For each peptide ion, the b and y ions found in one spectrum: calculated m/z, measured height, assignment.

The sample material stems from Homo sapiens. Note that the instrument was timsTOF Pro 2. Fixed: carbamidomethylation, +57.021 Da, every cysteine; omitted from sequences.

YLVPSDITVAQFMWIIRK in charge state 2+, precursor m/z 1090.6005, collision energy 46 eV
277.155 96 b2+
376.223 100 b3+
416.298 72 y3+
529.382 58 y4+
560.308 50 b5+
675.335 49 b6+
715.461 62 y5+
788.419 38 b7+
846.502 68 y6+
889.467 47 b8+
988.535 26 b9+
993.570 40 y7+
1121.629 32 y8+
1187.631 23 b11+
1192.666 35 y9+
1291.734 7 y10+
1392.782 65 y11+
1465.740 33 b13+
1505.866 38 y12+
1620.893 17 y13+

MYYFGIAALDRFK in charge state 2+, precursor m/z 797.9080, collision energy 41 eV
295.111 46 b2+
450.282 97 y3+
458.174 64 b3+
565.309 54 y4+
605.243 100 b4+
662.264 34 b5+
678.393 65 y5+
749.430 44 y6+
775.348 69 b6+
820.468 86 y7+
917.423 41 b8+
933.552 93 y8+
990.573 91 y9+
1137.641 65 y10+
1300.705 32 y11+
1301.635 27 b11+
1448.703 29 b12+
1463.768 41 y12+

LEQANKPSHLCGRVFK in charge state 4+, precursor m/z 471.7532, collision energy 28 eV
371.193 12 b3+
383.705 6 y6++
391.214 6 b7++
440.247 55 y7++
442.230 75 b4+
508.777 77 y8++
552.293 66 y9++
600.819 64 y10++
606.372 57 y5+
664.866 44 y11++
721.888 88 y12++
746.378 42 b13++
757.406 64 y13++
766.403 79 y6+
879.487 100 y7+
1016.546 37 y8+
1103.578 54 y9+
1200.631 27 y10+

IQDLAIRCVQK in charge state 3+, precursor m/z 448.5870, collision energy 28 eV
357.177 30 b3+
437.750 47 y7++
494.292 58 y8++
534.270 41 y4+
551.805 100 y9++
599.324 43 b10++
615.835 55 y10++
690.372 47 y5+
803.456 59 y6+
874.493 46 y7+
987.577 24 y8+
1102.604 12 y9+

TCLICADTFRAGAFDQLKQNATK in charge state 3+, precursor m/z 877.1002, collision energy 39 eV
262.086 71 b2+
375.170 79 b3+
465.772 59 y8++
488.254 83 b4+
523.285 65 y9++
719.334 68 b13++
802.478 31 y7+
930.537 38 y8+
970.953 56 b17++
1071.523 100 y19++
1128.066 65 y20++
1184.608 55 y21++
1191.570 51 b21++
1263.669 23 y11+
1391.728 20 y13+

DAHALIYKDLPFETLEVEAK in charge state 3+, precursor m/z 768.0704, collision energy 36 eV
395.167 34 b4+
508.251 85 b5+
514.264 100 b9++
570.806 66 b10++
581.803 52 y10++
619.332 65 b11++
621.336 39 b6+
784.399 51 b7+
789.435 28 y7+
897.980 87 y15++
912.494 78 b8+
918.478 38 y8+
954.522 45 y16++
1027.521 54 b9+
1043.031 51 b18++
1065.546 13 y9+
1140.605 61 b10+
1162.599 18 y10+
1275.683 64 y11+

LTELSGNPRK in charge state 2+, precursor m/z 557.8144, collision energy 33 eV
344.182 25 b3+
400.267 32 y3+
457.266 30 b4+
514.310 34 y4+
544.298 17 b5+
571.331 33 y5+
601.319 29 b6+
658.363 89 y6+
715.362 20 b7+
771.447 100 y7+
900.490 45 y8+
968.516 3 b9+
1001.537 39 y9+

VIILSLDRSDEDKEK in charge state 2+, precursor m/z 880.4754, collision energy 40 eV
213.160 65 b2+
276.155 100 y2+
519.277 40 y4+
648.320 52 y5+
763.347 96 y6+
1006.480 61 y8+
1112.631 31 b10+
1241.674 61 b11+
1356.701 37 b12+

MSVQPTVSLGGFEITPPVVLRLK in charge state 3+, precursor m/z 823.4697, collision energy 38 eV
219.080 4 b2+
260.197 2 y2+
318.148 10 b3+
364.263 2 y6++
412.789 7 y7++
416.298 3 y3+
446.207 24 b4+
461.316 42 y8++
511.840 9 y9++
529.382 3 y4+
543.260 2 b5+
568.382 7 y10++
628.450 9 y5+
632.903 2 y11++
644.307 3 b6+
706.437 3 y12++
727.519 2 y6+
734.948 3 y13++
743.376 5 b7+
763.459 4 y14++
820.001 3 y15++
824.572 11 y7+
830.408 3 b8+
863.517 11 y16++
913.051 5 y17++
921.624 38 y8+
943.492 4 b9+
963.575 11 y18++
1000.513 3 b10+
1012.101 100 y19++
1022.672 15 y9+
1057.535 4 b11+
1076.130 13 y20++
1125.665 5 y21++
1135.756 5 y10+
1161.648 2 b22++
1169.181 7 y22++
1204.603 2 b12+
1264.799 3 y11+
1333.646 3 b13+
1411.867 2 y12+
1446.730 2 b14+
1468.889 3 y13+
1525.910 2 y14+
1547.777 1 b15+
1638.994 2 y15+

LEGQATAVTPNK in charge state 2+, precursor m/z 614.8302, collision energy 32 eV
243.134 88 b2+
261.156 50 y2+
300.155 48 b3+
358.208 77 y3+
459.256 41 y4+
499.251 42 b5+
558.325 47 y5+
600.299 40 b6+
629.362 42 y6+
671.336 25 b7+
730.409 84 y7+
770.404 45 b8+
801.446 94 y8+
871.452 23 b9+
929.505 6 y9+
968.505 52 b10+
986.527 100 y10+
1082.548 26 b11+
1115.569 28 y11+

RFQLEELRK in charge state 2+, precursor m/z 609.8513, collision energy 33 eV
303.214 75 y2+
416.298 49 y3+
545.319 63 b4+
545.341 45 y4+
674.362 37 b5+
674.383 49 y5+
787.467 13 y6+
803.405 100 b6+
916.489 63 b7+
1062.594 66 y8+